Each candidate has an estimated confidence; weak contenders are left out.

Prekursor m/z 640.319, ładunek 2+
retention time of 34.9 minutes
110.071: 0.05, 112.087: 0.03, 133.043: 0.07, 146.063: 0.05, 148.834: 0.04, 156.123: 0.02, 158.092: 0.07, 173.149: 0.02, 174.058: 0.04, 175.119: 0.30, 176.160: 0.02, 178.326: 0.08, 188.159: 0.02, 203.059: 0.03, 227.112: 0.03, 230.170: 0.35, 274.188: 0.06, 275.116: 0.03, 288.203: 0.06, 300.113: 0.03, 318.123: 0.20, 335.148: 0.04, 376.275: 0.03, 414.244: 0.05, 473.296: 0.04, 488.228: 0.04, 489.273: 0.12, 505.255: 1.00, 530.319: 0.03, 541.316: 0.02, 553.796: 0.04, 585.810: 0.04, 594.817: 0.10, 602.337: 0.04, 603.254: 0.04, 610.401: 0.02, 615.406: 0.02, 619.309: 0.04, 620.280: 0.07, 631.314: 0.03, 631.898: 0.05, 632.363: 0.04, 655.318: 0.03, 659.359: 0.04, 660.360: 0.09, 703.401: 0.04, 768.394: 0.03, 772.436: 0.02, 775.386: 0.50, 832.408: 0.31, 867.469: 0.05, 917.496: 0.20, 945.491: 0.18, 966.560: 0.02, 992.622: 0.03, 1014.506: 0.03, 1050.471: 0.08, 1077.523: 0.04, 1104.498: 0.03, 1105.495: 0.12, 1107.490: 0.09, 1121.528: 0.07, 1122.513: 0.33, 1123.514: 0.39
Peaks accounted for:
175.119  y1
335.148  y2
505.255  y4
620.280  y5
489.273  y6 2+
553.796  y7 2+
174.058  b1
660.360  b3
775.386  b4
832.408  b5
945.491  b6
158.092  y1-NH3
318.123  y2-NH3
488.228  y4-NH3
603.254  y5-NH3
146.063  a1
632.363  a3
917.496  a6
631.314  prec-H2O 2+
602.337  int EK(tmt)D
659.359  int EK(tmt)DG
112.087  R-NH3 immonium
133.043  C(cam) immonium
230.170  cleaved tag
Possible peptides:
* (ac)-MEK(tmt)DGLC(cam)R | 99%
Modifications: acetylation on the N-terminus, a TMT 6/10/11-plex tag on K3 and carbamidomethylation on C7; Theoretical neutral mass: 1278.6263 Da; Bond coverage: 7 of 7; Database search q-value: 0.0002; Protein match: Cyclin-dependent kinase 6 (CDK6, Q00534); Residues: 1-8; Residues the ladder does not order: none

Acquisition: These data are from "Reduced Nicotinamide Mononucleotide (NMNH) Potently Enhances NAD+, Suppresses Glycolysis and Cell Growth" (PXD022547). Source organism: Homo sapiens. The peptides result from digestion with trypsin. Peptides were fragmented with HCD and the spectra were recorded on Orbitrap Fusion Lumos.